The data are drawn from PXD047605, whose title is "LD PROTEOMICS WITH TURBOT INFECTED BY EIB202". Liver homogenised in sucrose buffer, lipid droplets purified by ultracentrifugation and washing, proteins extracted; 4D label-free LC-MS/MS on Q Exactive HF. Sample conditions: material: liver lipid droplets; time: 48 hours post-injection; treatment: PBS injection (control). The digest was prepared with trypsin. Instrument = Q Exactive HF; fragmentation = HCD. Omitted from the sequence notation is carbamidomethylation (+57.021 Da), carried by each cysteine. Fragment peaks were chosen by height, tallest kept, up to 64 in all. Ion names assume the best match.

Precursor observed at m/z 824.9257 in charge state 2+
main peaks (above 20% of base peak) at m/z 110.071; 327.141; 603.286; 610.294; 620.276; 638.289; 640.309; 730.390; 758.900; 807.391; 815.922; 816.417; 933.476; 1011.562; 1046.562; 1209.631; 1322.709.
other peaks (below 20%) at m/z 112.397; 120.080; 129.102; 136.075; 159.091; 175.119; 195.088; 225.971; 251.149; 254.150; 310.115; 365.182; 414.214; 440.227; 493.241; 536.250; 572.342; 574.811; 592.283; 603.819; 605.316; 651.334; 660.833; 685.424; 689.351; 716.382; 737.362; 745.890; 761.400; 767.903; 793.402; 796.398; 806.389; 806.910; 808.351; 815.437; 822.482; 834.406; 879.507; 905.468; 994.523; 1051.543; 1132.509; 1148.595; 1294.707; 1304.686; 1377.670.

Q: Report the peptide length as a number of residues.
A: A total of 16 residues.

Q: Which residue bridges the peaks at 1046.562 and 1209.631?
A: A difference of 163.069 is observed; it matches tyrosine (Y), residue mass 163.063.

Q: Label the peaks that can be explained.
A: 327.141 [y3 +HGN] | 440.227 [y4 +L] | 603.286 [y5 +Y] | 716.382 [y6 +I] | 815.437 [y7 +V] | 1011.562 [y9 +PV] | 574.811 [y10^2 +H] | 660.833 [y12^2 +DG] | 1377.670 [y13 +G] | 689.351 [y13^2] | 745.890 [y14^2 +L] | 638.289 [b7] | 834.406 [b9 +PV] | 933.476 [b10 +V] | 1046.562 [b11 +I] | 1209.631 [b12 +Y] | 605.316 [b12^2] | 1322.709 [b13 +L] | 730.390 [b14^2 +H] | 758.900 [b15^2 +G] | 310.115 [y3-NH3] | 994.523 [y9-NH3] | 254.150 [b3-H2O] | 620.276 [b7-H2O] | 1304.686 [b13-H2O] | 610.294 [a7] | 1294.707 [a13] | 815.922 [parent-H2O^2] | 816.417 [parent-NH3^2] | 195.088 [int. GH] | 251.149 [int. LH] | 414.214 [int. YLH] | 572.342 [int. PVVIY] | 685.424 [int. PVVIYL] | 110.071 [imm H] | 136.075 [imm Y]

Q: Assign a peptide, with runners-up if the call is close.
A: GTLGDGHPVVIYLHGN (confidence 99%)

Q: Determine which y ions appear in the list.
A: y3, y4, y5, y6, y7, y9, y10, y12, y13 and y14.

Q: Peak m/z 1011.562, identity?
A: m/z 1011.562 is identified as y9, representing the last 9 residues (PVVIYLHGN), charge 1+.

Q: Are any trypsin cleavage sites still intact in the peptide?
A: Missed sites: 0.